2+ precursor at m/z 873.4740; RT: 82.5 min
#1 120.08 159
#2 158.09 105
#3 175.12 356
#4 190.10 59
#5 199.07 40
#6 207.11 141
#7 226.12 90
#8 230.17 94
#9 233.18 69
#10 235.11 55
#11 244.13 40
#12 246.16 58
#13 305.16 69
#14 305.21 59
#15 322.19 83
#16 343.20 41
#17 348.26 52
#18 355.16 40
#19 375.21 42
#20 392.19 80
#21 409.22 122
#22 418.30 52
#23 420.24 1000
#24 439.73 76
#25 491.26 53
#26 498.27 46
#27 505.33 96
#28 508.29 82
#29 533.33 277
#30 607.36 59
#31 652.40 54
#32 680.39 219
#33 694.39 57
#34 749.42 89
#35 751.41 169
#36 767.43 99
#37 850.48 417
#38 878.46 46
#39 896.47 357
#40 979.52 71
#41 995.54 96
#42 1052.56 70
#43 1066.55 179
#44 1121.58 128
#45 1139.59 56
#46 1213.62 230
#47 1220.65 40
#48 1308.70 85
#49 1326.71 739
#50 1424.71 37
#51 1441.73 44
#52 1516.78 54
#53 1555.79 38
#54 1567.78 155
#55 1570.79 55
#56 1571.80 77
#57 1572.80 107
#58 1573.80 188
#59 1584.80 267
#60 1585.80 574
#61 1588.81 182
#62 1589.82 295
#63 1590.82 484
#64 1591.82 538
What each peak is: {"175.12": "y_1", "322.19": "y_2", "409.22": "y_3", "508.29": "y_4", "607.36": "y_5", "694.39": "y_6", "751.41": "y_7", "850.48": "y_8", "979.52": "y_9", "1066.55": "y_10", "1213.62": "y_11", "1326.71": "y_12", "420.24": "b_1", "533.33": "b_2", "680.39": "b_3", "767.43": "b_4", "896.47": "b_5", "995.54": "b_6", "1052.56": "b_7", "1139.59": "b_8", "158.09": "y_1-NH3", "305.16": "y_2-NH3", "392.19": "y_3-NH3", "491.26": "y_4-NH3", "1308.70": "y_12-H2O", "749.42": "b_4-H2O", "878.46": "b_5-H2O", "1121.58": "b_8-H2O", "1220.65": "b_9-H2O", "505.33": "a_2", "652.40": "a_3", "207.11": "FS-CO internal", "226.12": "VGS-H2O internal", "235.11": "FS internal", "244.13": "VGS internal", "343.20": "VGSV internal", "120.08": "F immonium", "305.21": "intact tag"}
Peptide: [TMTpro]-DIFSEVGSVVSFR
How sure: confident
Modified residues: a TMTpro tag on the N-terminus | Elemental formula: C73[13C]7H125N17[15N]2O24 | Monoisotopic mass: 1744.9320 Da | Precursor error: +0.8 ppm | Matched intensity: 62% | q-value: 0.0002 | From protein: Cleavage stimulation factor subunit 2, tau variant (Cstf2t, A0ABK0L6W5) | Residues: 34-46 | Species: Rattus norvegicus | Precursor neutral mass: 1744.933 Da | Order not shown by the fragments: none

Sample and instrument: In terms of species, the sample is from Rattus norvegicus. Conditions of this sample: material: whole brain. Enzymatic digestion was performed using trypsin. Note that the data were acquired on Orbitrap Fusion with HCD fragmentation.